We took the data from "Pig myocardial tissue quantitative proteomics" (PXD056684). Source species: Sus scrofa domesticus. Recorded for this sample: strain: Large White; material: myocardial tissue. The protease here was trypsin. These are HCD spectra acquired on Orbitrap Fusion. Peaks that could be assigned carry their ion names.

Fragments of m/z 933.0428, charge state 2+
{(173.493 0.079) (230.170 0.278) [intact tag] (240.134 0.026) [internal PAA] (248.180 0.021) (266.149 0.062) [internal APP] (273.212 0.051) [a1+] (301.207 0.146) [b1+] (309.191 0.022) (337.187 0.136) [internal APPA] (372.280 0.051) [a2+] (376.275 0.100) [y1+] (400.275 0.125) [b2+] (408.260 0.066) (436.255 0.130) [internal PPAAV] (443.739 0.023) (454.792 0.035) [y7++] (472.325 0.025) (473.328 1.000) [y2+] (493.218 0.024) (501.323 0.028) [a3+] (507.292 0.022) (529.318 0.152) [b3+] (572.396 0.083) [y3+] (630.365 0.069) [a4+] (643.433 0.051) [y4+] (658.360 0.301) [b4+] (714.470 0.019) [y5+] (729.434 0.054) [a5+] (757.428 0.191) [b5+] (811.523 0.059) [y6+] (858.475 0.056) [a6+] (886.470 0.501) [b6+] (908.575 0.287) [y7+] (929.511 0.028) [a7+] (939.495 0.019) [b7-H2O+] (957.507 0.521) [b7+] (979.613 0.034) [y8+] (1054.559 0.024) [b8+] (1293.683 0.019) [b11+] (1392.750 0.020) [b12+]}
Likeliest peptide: [TMT6plex]-AVEEVEAPPAAVPK[TMT6plex] (0.99)
Mods: a TMT 6/10/11-plex tag on the N-terminus and a TMT 6/10/11-plex tag on K14; Elemental formula: C79[13C]8H143N17[15N]2O25; Theoretical neutral mass: 1864.0712 Da; Matched intensity: 94%; Measured neutral mass: 1864.071 Da; Order not fixed by the main ion series: none